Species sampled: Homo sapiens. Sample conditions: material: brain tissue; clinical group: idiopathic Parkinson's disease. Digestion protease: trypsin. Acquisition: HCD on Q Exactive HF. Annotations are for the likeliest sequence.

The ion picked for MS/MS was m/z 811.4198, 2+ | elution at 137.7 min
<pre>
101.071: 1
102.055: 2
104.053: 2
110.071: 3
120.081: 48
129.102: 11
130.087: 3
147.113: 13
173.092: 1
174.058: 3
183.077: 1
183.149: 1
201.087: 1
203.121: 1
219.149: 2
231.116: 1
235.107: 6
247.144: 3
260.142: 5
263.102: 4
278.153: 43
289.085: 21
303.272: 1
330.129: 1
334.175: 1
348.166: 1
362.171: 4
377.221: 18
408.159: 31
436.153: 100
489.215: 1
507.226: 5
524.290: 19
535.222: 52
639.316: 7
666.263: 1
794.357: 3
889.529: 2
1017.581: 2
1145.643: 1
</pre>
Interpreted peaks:
* 147.113 = y_1 +K
* 889.529 = y_7
* 1017.581 = y_8 +Q
* 1145.643 = y_9 +Q
* 201.087 = b_2 +EA
* 330.129 = b_3 +E
* 129.102 = y_1-H2O
* 130.087 = y_1-NH3
* 183.077 = b_2-H2O
* 102.055 = a_1
* 173.092 = a_2
* 101.071 = immonium Q
* 104.053 = immonium M
* 120.081 = immonium F
Best hit: EAEFQQMLEQLKK (50%); EAEFQQMIEQLKK (50%)
Observed mass: 1620.825 Da